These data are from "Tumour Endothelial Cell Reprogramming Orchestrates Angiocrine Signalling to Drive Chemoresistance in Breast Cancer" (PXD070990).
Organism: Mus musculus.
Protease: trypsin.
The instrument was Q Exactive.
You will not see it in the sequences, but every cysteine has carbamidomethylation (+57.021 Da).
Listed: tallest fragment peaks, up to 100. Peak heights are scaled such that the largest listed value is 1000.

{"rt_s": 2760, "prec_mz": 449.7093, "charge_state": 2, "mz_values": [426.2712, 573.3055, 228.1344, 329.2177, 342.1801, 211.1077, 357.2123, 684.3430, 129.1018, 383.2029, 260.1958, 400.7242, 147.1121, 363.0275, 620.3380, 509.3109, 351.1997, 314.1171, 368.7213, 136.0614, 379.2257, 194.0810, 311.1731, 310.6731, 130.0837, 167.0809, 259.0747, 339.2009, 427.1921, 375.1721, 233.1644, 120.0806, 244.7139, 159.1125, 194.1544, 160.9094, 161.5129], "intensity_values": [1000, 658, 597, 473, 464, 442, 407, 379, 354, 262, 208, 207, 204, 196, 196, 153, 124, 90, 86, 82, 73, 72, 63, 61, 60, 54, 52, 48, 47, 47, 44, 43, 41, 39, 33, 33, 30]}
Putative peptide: VQM(ox)PS(ph)LK, firm
Mods: oxidation on M3 and phosphorylation on S5
Molecular formula: C35H64N9O14PS
Mass error: +1.0 ppm
Intensity explained: 58%
Backbone bonds with an ion: 5 of 6
From protein: AHNAK nucleoprotein 2 (Ahnak2, A0A7N9VR94)
Taxon: Mus musculus
Observed mass: 897.404 Da
Order taken from the database: V1-Q2
Fragment ions: {"y1-H2O+": 129.1018, "y1-NH3+": 130.0837, "y1+": 147.1121, "b2-NH3+": 211.1077, "b2+": 228.1344, "y2+": 260.1958, "y3-H3PO4+": 329.2177, "b3+": 375.1721, "precursor-H3PO4++": 400.7242, "y4-H3PO4+": 426.2712, "y3+": 427.1921, "y5-H3PO4+": 573.3055}